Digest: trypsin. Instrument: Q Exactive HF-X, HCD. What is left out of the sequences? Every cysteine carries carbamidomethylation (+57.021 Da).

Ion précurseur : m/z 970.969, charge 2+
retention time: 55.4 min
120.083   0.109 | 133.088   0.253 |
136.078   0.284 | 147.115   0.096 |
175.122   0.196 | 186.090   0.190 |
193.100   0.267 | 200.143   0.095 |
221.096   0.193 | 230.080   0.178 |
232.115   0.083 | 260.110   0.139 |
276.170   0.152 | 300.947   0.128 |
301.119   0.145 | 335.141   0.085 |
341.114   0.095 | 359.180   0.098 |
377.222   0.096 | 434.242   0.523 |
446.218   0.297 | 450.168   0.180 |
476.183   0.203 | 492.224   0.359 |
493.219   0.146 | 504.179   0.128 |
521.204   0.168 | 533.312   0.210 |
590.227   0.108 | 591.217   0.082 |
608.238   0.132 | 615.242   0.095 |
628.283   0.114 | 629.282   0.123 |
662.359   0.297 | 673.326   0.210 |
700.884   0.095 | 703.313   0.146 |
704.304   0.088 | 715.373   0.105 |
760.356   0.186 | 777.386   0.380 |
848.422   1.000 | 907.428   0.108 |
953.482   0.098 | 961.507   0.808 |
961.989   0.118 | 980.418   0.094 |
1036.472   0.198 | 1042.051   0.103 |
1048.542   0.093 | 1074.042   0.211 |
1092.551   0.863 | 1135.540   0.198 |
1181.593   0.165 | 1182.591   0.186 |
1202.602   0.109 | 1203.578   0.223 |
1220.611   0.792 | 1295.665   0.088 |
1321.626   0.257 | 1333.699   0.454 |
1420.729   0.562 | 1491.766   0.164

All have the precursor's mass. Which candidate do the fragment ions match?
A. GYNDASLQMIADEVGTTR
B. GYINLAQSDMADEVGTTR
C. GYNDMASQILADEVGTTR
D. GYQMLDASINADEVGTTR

A

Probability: 0.99
Identified fragments: y(1)+ at 175.122, y(2)+ at 276.170, y(3)+ at 377.222, y(4)+ at 434.242, y(5)+ at 533.312, y(6)+ at 662.359, y(7)+ at 777.386, y(8)+ at 848.422, y(9)+ at 961.507, y(10)+ at 1092.551, y(11)+ at 1220.611, y(12)+ at 1333.699, y(13)+ at 1420.729, y(14)+ at 1491.766, b(2)+ at 221.096, b(3)+ at 335.141, b(4)+ at 450.168, b(5)+ at 521.204, b(6)+ at 608.238, b(9)+ at 980.418, y(7)-NH3+ at 760.356, y(11)-H2O+ at 1202.602, y(11)-NH3+ at 1203.578, b(5)-NH3+ at 504.179, b(6)-H2O+ at 590.227, b(6)-NH3+ at 591.217, b(7)-H2O+ at 703.313, b(7)-NH3+ at 704.304, a(2)+ at 193.100, internal-ND at 230.080, internal-QM-CO at 232.115, internal-QM at 260.110, internal-NDA at 301.119, immonium Y at 136.078